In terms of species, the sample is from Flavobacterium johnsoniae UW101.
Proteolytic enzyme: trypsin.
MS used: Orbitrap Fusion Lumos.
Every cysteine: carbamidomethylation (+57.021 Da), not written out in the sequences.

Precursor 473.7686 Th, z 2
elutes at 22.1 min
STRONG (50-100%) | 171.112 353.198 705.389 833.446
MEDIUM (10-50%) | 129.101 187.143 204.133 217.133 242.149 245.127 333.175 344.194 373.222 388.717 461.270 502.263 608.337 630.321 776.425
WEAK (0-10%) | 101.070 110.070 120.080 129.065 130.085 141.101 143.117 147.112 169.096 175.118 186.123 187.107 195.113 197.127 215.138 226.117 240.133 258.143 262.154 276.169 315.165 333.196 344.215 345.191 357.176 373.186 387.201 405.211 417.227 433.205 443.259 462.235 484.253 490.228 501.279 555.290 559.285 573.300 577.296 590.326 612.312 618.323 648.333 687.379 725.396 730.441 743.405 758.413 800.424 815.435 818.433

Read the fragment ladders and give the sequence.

The neutral mass calculated from the precursor m/z 473.7686 and charge 2+ is 945.523 Da.

Start at 19.018 (water plus a proton) and follow the y series from the C-terminus:
y1 147.112: +128.094 = K
y2 204.133: +57.021 = G
y3 333.175: +129.042 = E
y4 461.270: +128.095 = K
y5 608.337: +147.067 = F
y6 705.389: +97.052 = P
y7 776.425: +71.036 = A
y8 833.446: +57.021 = G
Delta mass, final y ion to intact peptide (MH+): 113.08 = L/I

Starting from a proton (1.007), the b series reads from the N-terminus:
b2 171.112: +170.105 = tentatively A + V, or G + L/I, order unknown
b3 242.149: +71.037 = A
b(n) 743.405: +501.256 = unidentified residues
b(n) 800.424: +57.019 = G
From the last b ion up to MH+ less water: 128.10 = K

The spectrum is assigned to IGAPFKEGK, calculated mass 945.528 Da. The steps do not tell L from I, so the letters chosen there are not shown by the ladders.

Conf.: confident, 99%
Annotated peaks: y6 705.389 | b2 171.112 | y8 833.446 | y6(2+) 353.198 | y1-H2O 129.101 | y5 608.337 | y4 461.270 | internal PFKE 502.263 | internal PFK 373.222 | y2 204.133 | y7 776.425 | y7(2+) 388.717 | y6-H2O(2+) 344.194 | b3 242.149 | y3 333.175 | internal PF 245.127 | internal PF-CO 217.133 | y6-H2O 687.379 | a2 143.117 | y8(2+) 417.227 | y3-H2O 315.165 | y4-H2O 443.259 | internal FK 276.169 | internal PFKEG 559.285 | y1 147.112 | y5-H2O 590.326 | internal AP-CO 141.101 | y8-H2O 815.435 | internal GA-CO 101.070 | y1-NH3 130.085 | internal GAP 226.117 | internal GAPF 373.186 | b7-H2O 725.396 | internal AP 169.096 | internal KE-H2O 240.133 | Imm-F 120.080 | b7 743.405 | internal GA 129.065 | internal KE 258.143 | y2-H2O 186.123 | internal FKEG 462.235 | internal FKE-H2O 387.201 | y2-NH3 187.107 | internal FKE 405.211 | y7-H2O 758.413 | b8 800.424